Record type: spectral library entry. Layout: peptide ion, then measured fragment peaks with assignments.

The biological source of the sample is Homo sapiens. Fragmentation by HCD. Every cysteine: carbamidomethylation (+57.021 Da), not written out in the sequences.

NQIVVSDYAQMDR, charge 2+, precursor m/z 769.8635
110.071: I = 30
115.050: I = 31
129.102: I = 43
132.076: I = 221
147.113: I = 31
175.118: I = 152 (y1)
184.071: I = 38
198.087: I = 16
209.055: I = 59
213.160: I = 33 (internal IV)
215.113: I = 16 (a2)
225.097: I = 17 (b2-H2O)
226.081: I = 262 (b2-NH3)
243.108: I = 999 (b2)
244.166: I = 45
259.074: I = 18
272.172: I = 49
273.119: I = 15 (y2-NH3)
277.085: I = 16
293.160: I = 18
297.155: I = 15
311.173: I = 37
321.156: I = 35
328.198: I = 34 (a3)
331.196: I = 80
338.182: I = 29 (b3-H2O)
339.165: I = 116 (b3-NH3)
342.176: I = 29
356.191: I = 670 (b3)
394.208: I = 49
395.212: I = 54
411.276: I = 17
412.222: I = 19
421.194: I = 36
438.234: I = 43 (b4-NH3)
455.261: I = 158 (b4)
497.306: I = 15
498.312: I = 34
501.305: I = 32
507.292: I = 16
508.294: I = 58
520.276: I = 16
525.304: I = 33
526.303: I = 84
532.222: I = 17 (y4-NH3)
549.245: I = 55 (y4)
554.331: I = 16 (b5)
606.793: I = 38
620.280: I = 92 (y5)
751.458: I = 114
783.341: I = 247 (y6)
785.395: I = 44
859.945: I = 50
889.425: I = 19
898.362: I = 117 (y7)
968.388: I = 17
985.401: I = 603 (y8)
1075.524: I = 15
1084.469: I = 669 (y9)
1142.614: I = 43
1181.627: I = 15
1183.536: I = 701 (y10)
1296.620: I = 337 (y11)
1298.649: I = 35
Estimated confidence: 0.99

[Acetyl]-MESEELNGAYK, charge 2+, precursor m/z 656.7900
120.081: I = 49
129.103: I = 220 (y1-H2O)
130.087: I = 79 (y1-NH3)
134.993: I = 94
136.076: I = 190 (Y immonium)
146.063: I = 743 (a1)
147.113: I = 337 (y1)
171.077: I = 165
171.150: I = 47
174.058: I = 974 (b1)
175.119: I = 72
181.061: I = 52
189.087: I = 87 (internal ES-CO)
199.071: I = 558 (internal ES-H2O)
199.143: I = 47
217.082: I = 270 (internal ES)
241.082: I = 82 (internal EE-H2O)
243.110: I = 47 (internal NGA)
243.133: I = 48 (internal EL)
244.093: I = 52
244.165: I = 158
259.092: I = 178 (internal EE)
282.108: I = 53
286.989: I = 160
294.952: I = 46
303.100: I = 708 (b2)
310.103: I = 94
310.177: I = 528 (y2)
328.113: I = 290 (internal ESE-H2O)
329.000: I = 77
339.169: I = 42
346.124: I = 230 (internal ESE)
372.121: I = 312 (b3-H2O)
381.212: I = 90 (y3)
438.233: I = 658 (y4)
439.142: I = 58
457.155: I = 90
459.261: I = 67
465.815: I = 45
467.225: I = 56
475.164: I = 66 (internal ESEE)
501.163: I = 205 (b4-H2O)
506.225: I = 55
519.176: I = 91 (b4)
535.248: I = 69 (y5-NH3)
552.279: I = 752 (y5)
553.270: I = 379
645.356: I = 293
648.214: I = 161 (b5)
665.359: I = 803 (y6)
667.354: I = 81
741.317: I = 51
762.304: I = 45
776.387: I = 157 (y7-H2O)
794.403: I = 859 (y7)
853.812: I = 52
905.433: I = 93 (y8-H2O)
923.445: I = 435 (y8)
992.471: I = 84 (y9-H2O)
993.462: I = 158
1010.478: I = 999 (y9)
1121.509: I = 192 (y10-H2O)
1139.521: I = 337 (y10)
1140.501: I = 77
Estimated confidence: 0.99